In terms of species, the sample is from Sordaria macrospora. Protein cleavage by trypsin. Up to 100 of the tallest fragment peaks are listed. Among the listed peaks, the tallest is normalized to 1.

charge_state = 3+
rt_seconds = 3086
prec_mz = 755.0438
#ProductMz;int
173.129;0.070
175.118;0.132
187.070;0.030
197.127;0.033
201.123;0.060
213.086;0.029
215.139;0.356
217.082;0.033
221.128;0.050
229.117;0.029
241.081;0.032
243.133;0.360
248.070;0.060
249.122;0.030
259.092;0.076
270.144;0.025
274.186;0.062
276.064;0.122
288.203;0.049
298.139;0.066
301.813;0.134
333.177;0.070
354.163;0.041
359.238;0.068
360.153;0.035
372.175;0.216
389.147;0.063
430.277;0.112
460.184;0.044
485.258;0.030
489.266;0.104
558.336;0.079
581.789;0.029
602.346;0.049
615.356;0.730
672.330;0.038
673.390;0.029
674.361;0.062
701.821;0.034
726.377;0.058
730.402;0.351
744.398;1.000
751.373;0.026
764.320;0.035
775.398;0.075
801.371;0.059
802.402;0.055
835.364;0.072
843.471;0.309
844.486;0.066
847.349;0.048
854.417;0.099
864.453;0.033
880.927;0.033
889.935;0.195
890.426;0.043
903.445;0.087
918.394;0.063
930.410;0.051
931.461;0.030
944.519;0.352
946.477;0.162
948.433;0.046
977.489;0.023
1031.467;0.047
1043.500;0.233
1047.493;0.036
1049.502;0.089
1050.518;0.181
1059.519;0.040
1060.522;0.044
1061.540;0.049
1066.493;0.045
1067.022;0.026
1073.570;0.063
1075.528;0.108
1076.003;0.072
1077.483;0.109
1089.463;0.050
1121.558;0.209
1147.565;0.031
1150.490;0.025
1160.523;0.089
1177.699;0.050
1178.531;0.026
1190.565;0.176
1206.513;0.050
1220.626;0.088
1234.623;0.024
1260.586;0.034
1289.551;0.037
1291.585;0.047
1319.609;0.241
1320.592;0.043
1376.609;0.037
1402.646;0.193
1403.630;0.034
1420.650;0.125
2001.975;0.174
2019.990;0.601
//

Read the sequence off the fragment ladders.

At charge 3+, a precursor m/z of 755.0438 gives a neutral mass of 2262.110 Da.

y series, reading in from the C-terminus, initial value water plus a proton (19.018):
y1 175.118: +156.100 = R
y2 288.203: +113.085 = L/I
y3 359.238: +71.035 = A
y4 430.277: +71.039 = A
y5 558.336: +128.059 = Q
y6 615.356: +57.020 = G
y7 744.398: +129.042 = E
y8 843.471: +99.073 = V
y9 944.519: +101.048 = T
y11 1220.626: +276.107 = possibly E + F
Intact peptide (MH+) less the final y ion: 1042.49 = unidentified residues

b ions read from the N-terminal end; the starting point is a proton (1.007):
b2 243.133: +242.126 = possibly E + L/I, or K + N
b3 372.175: +129.042 = E
b4 485.258: +113.083 = L/I
b? 1043.500: +558.242 = unidentified residues
b? 1190.565: +147.065 = F
b? 1319.609: +129.044 = E
b? 1420.650: +101.041 = T

The steps fix [242.126 Da]EL[558.242 Da]FETVEGQAALR, where a mass stands for residues that they leave open. Any L could be I.

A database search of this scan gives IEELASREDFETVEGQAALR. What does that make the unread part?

Gap 242.126 -> IE (242.127)
Gap 558.242 -> ASRED (558.240)
Whole peptide: calculated 2262.113 Da, measured 2262.110.

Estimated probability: 99%
Identified fragments: 175.118 y1 +R, 288.203 y2 +L, 359.238 y3 +A, 430.277 y4 +A, 558.336 y5 +Q, 615.356 y6 +G, 744.398 y7 +E, 843.471 y8 +V, 944.519 y9 +T, 1220.626 y11 +FE, 854.417 y15^2, 889.935 y16^2 +A, 946.477 y17^2 +L, 1075.528 y19^2 +EE, 243.133 b2 +IE, 372.175 b3 +E, 485.258 b4 +L, 1043.500 b9, 1190.565 b10 +F, 1319.609 b11 +E, 1420.650 b12 +T, 880.927 y16-H2O^2, 354.163 b3-H2O, 1402.646 b12-H2O, 1403.630 b12-NH3, 701.821 b12-H2O^2, 215.139 a2, 173.129 internal TV-CO, 187.070 internal EG, 201.123 internal TV, 229.117 internal VE, 241.081 internal EE-H2O, 259.092 internal EE
Looks chimeric with: DC[Carbamidomethyl]IAFQTGEALER, charge 2, m/z 755.35; its peaks: 276.064 b2, 389.147 b3, 460.184 b4, 775.398 y7, 1050.518 y9, 1121.558 y10